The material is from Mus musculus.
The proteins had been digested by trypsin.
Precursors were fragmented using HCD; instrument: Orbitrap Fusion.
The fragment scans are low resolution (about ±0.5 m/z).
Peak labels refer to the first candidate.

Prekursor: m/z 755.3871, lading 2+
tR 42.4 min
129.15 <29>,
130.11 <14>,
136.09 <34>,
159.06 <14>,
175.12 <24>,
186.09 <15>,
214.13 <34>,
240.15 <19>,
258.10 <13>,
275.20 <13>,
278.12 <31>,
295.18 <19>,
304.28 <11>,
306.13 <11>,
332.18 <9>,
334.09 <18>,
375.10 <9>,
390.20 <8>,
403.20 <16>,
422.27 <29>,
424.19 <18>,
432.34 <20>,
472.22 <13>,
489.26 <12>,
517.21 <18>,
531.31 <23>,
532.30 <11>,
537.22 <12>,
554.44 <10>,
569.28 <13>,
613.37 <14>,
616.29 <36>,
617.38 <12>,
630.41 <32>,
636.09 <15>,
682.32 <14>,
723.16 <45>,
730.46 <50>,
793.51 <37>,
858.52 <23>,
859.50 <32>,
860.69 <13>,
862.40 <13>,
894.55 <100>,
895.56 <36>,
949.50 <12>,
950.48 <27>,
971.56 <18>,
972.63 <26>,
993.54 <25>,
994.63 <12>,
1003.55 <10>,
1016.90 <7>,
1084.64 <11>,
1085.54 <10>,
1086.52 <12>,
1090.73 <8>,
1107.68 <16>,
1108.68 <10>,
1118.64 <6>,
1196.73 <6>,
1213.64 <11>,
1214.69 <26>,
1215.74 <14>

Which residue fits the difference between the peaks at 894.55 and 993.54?
With a residue mass of 99.07, valine (V) matches the gap of 98.99.

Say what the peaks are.
175.12: y1, 304.28: y2, 432.34: y3, 531.31: y4, 630.41: y5, 793.51: y6, 894.55: y7, 993.54: y8, 1107.68: y9, 554.44: y9^2+, 636.09: y10^2+, 240.15: b2, 403.20: b3, 517.21: b4, 616.29: b5, 613.37: y5-NH3, 1090.73: y9-NH3, 862.40: b7-H2O, 375.10: a3, 489.26: a4, 136.09: imm(Y), 532.30: y4 iso1, 617.38: b5 iso1, 895.56: y7 iso1, 994.63: y8 iso1, 1108.68: y9 iso1

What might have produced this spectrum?
1. [Gln->pyro-Glu]-QQYNVTYVVKER (confident)